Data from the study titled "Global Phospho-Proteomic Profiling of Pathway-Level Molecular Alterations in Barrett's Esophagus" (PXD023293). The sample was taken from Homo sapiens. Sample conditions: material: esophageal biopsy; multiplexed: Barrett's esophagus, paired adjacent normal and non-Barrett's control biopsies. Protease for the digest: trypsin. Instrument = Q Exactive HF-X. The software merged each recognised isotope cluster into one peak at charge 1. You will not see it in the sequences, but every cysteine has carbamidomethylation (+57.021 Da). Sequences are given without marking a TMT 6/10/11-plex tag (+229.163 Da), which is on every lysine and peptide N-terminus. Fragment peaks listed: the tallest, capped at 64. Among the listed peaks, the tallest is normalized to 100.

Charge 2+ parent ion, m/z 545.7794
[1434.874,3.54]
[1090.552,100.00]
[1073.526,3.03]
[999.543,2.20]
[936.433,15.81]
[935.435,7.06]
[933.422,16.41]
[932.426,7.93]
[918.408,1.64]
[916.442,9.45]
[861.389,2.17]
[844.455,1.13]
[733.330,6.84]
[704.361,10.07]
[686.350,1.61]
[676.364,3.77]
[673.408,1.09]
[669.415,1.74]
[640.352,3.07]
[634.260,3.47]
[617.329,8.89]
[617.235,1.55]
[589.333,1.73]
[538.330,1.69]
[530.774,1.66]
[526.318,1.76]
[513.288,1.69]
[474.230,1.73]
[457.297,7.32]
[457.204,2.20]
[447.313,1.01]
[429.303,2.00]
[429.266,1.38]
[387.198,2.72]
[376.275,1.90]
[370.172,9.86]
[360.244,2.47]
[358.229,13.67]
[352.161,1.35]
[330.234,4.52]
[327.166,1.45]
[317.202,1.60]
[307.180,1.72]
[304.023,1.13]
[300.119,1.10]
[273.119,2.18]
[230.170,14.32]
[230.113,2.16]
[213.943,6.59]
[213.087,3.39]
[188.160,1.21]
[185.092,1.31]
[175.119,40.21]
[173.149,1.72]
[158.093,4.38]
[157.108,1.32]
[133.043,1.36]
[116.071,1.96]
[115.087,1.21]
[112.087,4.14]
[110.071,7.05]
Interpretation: QVCSPDR
Confidence: firm
Also possible: none
Error: +0.2 ppm; Source protein: Rho guanine nucleotide exchange factor 10-like protein (ARHGEF10L, Q9HCE6); Protein positions: 442-448; Stretches of unproven order: P5-D6
Interpreted peaks: {"1090.552": "parent", "175.119": "y1", "230.170": "cleaved tag", "358.229": "b1", "704.361": "b4", "370.172": "y3-NH3", "916.442": "b6", "617.329": "b3", "457.297": "b2", "733.330": "y6", "330.234": "a1", "158.093": "y1-NH3", "112.087": "R-NH3 immonium", "676.364": "a4", "634.260": "y5", "387.198": "y3", "457.204": "y4-NH3", "273.119": "y2-NH3", "429.303": "a2", "474.230": "y4", "589.333": "a3", "686.350": "b4-H2O", "617.235": "y5-NH3", "133.043": "C(cam) immonium", "157.108": "y1-H2O", "300.119": "SPD internal"}